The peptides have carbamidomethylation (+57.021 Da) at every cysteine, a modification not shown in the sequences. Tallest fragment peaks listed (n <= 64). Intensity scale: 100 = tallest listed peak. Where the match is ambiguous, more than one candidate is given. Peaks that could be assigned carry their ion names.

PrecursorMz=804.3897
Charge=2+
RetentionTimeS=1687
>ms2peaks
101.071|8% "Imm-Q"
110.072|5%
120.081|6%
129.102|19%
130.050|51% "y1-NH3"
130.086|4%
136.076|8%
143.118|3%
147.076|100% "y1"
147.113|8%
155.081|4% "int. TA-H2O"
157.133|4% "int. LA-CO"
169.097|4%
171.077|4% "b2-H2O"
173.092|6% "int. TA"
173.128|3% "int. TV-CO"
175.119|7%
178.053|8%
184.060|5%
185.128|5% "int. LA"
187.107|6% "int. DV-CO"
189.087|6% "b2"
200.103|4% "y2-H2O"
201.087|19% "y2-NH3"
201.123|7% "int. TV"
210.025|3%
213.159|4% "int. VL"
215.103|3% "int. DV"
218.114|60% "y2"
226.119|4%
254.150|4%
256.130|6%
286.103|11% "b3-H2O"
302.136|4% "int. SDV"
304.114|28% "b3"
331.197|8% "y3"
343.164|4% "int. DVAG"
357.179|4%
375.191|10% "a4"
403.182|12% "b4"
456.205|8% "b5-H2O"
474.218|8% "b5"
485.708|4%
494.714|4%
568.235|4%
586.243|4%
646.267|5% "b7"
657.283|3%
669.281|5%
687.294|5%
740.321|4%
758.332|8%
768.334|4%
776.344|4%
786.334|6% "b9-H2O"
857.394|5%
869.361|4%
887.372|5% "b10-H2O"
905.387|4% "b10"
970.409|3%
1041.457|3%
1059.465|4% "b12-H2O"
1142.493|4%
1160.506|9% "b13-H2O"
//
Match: TSDVAGDGTTTATVLAQ (confident)
Mods: none
Elemental formula: C65H110N18O29
Calculated mass: 1606.7686 Da
Mass error: -2.3 ppm
Matched intensity: 72%
Bonds covered: 9 of 16
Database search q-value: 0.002
Observed mass: 1606.765 Da
Termini: one end was not made by the enzyme

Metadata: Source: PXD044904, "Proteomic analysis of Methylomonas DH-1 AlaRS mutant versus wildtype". This one is from Methylomonas sp. Conditions of this sample: strain: DH-1; material: cells; medium: nitrate mineral salts medium with 20% methane. Protein cleavage by trypsin. Mass spectrometer Q Exactive Plus, fragmentation HCD.